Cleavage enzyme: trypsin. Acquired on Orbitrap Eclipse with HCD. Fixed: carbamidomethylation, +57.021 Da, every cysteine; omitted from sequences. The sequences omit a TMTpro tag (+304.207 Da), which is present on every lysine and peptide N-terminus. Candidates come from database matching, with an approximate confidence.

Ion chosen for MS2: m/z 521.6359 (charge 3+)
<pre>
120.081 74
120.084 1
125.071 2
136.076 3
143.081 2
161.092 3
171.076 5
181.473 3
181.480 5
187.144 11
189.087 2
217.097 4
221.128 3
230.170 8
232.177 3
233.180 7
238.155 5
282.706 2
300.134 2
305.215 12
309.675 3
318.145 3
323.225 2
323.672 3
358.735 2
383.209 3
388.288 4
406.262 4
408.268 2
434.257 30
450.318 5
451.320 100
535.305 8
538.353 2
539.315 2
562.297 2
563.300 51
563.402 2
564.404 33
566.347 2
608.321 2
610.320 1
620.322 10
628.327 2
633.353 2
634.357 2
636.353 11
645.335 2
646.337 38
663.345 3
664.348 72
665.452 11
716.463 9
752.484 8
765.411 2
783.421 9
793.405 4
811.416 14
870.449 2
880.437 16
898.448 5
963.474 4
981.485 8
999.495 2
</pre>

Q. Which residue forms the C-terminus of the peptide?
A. It is lysine (K).

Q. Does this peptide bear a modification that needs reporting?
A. None to report.

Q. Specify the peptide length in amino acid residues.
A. It has 8 residues.

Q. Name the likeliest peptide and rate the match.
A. EETFSTLK
Reliability: firm, 99%

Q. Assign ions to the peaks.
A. F immonium 120.081 | internal ST-CO 161.092 | internal ST-H2O 171.076 | internal ST 189.087 | y2^2 282.706 | intact tag 305.215 | a1 406.262 | b1 434.257 | y1 451.320 | a2 535.305 | b2 563.300 | y2 564.404 | a3 636.353 | b3-H2O 646.337 | b3 664.348 | y3 665.452 | y4 752.484 | a4 783.421 | b4-H2O 793.405 | b4 811.416 | a5 870.449 | b5-H2O 880.437 | b5 898.448 | b6-H2O 981.485 | b6 999.495

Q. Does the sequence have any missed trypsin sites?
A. Zero.

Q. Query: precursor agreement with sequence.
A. Calculated m/z: 521.6356; error: +0.6 ppm.

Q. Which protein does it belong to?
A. Ras-related protein Rab-22A (RAB22A, Q9UL26, Homo sapiens), residues 90 to 97 (not unique: other genes encoding it, 1).